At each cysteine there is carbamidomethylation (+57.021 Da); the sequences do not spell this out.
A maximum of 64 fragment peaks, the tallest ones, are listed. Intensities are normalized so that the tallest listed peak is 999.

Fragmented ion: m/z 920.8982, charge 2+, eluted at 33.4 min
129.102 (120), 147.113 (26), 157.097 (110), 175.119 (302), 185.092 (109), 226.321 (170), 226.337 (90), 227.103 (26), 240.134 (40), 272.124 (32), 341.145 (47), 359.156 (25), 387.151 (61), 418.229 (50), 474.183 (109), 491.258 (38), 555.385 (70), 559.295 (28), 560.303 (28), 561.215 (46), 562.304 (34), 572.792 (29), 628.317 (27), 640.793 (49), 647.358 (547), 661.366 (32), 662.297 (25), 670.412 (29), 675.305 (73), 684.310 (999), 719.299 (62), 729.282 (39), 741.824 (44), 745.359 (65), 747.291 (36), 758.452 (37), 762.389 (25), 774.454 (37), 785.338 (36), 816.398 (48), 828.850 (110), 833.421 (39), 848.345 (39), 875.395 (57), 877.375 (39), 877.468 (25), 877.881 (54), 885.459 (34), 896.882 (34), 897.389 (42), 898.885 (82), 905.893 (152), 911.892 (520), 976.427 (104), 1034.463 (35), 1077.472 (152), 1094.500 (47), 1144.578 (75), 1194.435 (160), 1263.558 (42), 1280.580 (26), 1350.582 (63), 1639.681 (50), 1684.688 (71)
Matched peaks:
  157.097 a2
  175.119 y1
  185.092 b2
  272.124 b3
  341.145 b4-18
  359.156 b4
  387.151 int(PSSD)
  474.183 b5
  559.295 y5-17
  561.215 b6
  640.793 y11^2+
  647.358 y6
  675.305 y12-18^2+
  684.310 y12^2+
  719.299 a7
  729.282 b7-18
  741.824 y13^2+
  745.359 y7-17
  747.291 b7
  762.389 y7
  785.338 y14^2+
  816.398 y8-17
  828.850 y15^2+
  833.421 y8
  848.345 b8
  877.375 y16^2+
  877.881 y16^2+ isotope
  911.892 p-18^2+
  976.427 y9-17
  1077.472 y10-17
  1094.500 y10
  1194.435 b11
  1263.558 y11-17
  1280.580 y11
  1350.582 y12-17
  1639.681 y15-17
Potential peptides:
  SPSSDSWTCADASTGRR: firm, 99%
Mass error: +0.7 ppm; Protein match: ADP-ribosylation factor GTPase-activating protein 1 (Arfgap1, Q62848); Taxon: Rattus norvegicus; Neutral mass: 1839.782 Da

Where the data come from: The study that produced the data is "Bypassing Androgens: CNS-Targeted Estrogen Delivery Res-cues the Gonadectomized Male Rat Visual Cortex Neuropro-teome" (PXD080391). The sample was obtained from Rattus norvegicus. The study asks how androgen deprivation by orchiectomy changes the visual cortex proteome of male Brown Norway rats. It also tests whether brain-targeted estradiol delivery from DHED prodrug eye drops reverses these changes. The discovery comparison is intact (naive) versus orchiectomized rats, n=5 each; a second set compares orchiectomized rats given DHED or vehicle eye drops for 21 days. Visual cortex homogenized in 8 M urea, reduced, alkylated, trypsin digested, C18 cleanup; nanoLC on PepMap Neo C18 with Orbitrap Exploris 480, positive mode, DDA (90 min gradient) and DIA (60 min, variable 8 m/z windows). The sample: strain: Brown Norway; material: visual cortex. Digestion of the proteins employed trypsin. MS used: Orbitrap Exploris 480.